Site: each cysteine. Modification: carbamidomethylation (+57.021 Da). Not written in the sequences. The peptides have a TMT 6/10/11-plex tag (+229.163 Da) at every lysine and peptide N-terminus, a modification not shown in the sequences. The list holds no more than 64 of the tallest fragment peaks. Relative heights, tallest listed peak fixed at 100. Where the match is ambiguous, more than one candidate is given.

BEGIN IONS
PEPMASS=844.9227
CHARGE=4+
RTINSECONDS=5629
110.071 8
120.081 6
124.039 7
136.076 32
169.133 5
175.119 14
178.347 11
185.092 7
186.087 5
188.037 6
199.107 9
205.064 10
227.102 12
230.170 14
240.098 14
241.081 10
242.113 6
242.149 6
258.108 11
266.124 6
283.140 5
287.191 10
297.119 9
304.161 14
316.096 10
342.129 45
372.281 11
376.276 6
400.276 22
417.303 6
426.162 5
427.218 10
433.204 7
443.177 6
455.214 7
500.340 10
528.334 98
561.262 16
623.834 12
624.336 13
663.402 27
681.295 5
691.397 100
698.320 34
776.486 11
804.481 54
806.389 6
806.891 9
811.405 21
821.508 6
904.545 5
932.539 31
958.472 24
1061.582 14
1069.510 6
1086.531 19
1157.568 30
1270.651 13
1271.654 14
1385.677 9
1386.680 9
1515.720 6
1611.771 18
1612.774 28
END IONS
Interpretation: GIQYLQEQGM[Oxidation]LGTTPEDIAQFLHQEER, 0.99
Elemental formula: C144[13C]4H231N38[15N]O49S; Precursor mass error: +0.3 ppm; Cleavages seen: 19 of 26; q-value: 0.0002; Precursor neutral mass: 3375.662 Da; Order not shown by the fragments: Q8-T14, P15-E16
Fragment matches:
  110.071 immonium H
  120.081 immonium F
  136.076 immonium Y
  175.119 y1
  186.087 int(QG)
  199.107 int(TP)
  205.064 int(GM[Oxidation])
  227.102 int(PE)
  230.170 intact tag
  240.098 int(QE-H2O)
  242.149 int(IQ)
  258.108 int(QE)
  266.124 int(HQ)
  287.191 b1
  304.161 y2
  342.129 int(PED)
  372.281 a2
  400.276 b2
  433.204 y3
  443.177 int(TPED)
  455.214 int(PEDI)
  500.340 a3
  528.334 b3
  561.262 y4
  663.402 a4
  681.295 y5-NH3
  691.397 b4
  698.320 y5
  776.486 a5
  804.481 b5
  806.389 y13²⁺
  806.891 y13²⁺ 13C
  811.405 y6
  904.545 a6
  932.539 b6
  958.472 y7
  1061.582 b7
  1069.510 y8-NH3
  1086.531 y8
  1157.568 y9
  1270.651 y10
  1271.654 y10 13C
  1385.677 y11
  1386.680 y11 13C
  1611.771 y13
  1612.774 y13 13C

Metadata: The study's record names Homo sapiens and Mus musculus. Experimental condition: material: patient-derived xenograft tumor; clinical group: ER-positive breast cancer; fraction: 04. Enzymatic digestion was performed using trypsin. Mass spectrometer LTQ Orbitrap, fragmentation HCD.